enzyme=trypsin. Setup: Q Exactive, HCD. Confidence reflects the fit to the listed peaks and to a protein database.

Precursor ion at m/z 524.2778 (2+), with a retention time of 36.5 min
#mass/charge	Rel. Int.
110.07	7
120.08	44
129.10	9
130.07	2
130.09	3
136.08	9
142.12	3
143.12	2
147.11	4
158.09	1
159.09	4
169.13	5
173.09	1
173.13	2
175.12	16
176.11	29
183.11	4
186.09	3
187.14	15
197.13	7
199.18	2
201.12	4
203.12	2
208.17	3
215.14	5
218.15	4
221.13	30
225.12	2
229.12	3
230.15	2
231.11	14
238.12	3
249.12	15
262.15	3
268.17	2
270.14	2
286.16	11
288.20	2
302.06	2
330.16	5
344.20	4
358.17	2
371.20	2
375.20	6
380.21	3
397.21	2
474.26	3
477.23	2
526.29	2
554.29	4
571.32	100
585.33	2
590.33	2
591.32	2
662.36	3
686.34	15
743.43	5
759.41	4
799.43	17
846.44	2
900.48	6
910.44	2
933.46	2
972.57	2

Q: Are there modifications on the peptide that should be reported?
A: Modifications to report: none.

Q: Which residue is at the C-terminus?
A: Arginine, written R.

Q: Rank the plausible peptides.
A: {"FTLDPVAER": "secure, 99%"}

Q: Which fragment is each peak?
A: immonium F 120.08 | y1-17 158.09 | PV-28 internal 169.13 | y1 175.12 | TL-28 internal 187.14 | PV internal 197.13 | LD-28 internal 201.12 | TL internal 215.14 | a2 221.13 | LD internal 229.12 | b2-18 231.11 | b2 249.12 | PVA internal 268.17 | y5^2+ 286.16 | TLD internal 330.16 | b3-18 344.20 | y3-17 358.17 | y3 375.20 | PVAE internal 397.21 | y4 474.26 | b4 477.23 | y5-17 554.29 | y5 571.32 | y6 686.34 | y7 799.43 | y8 900.48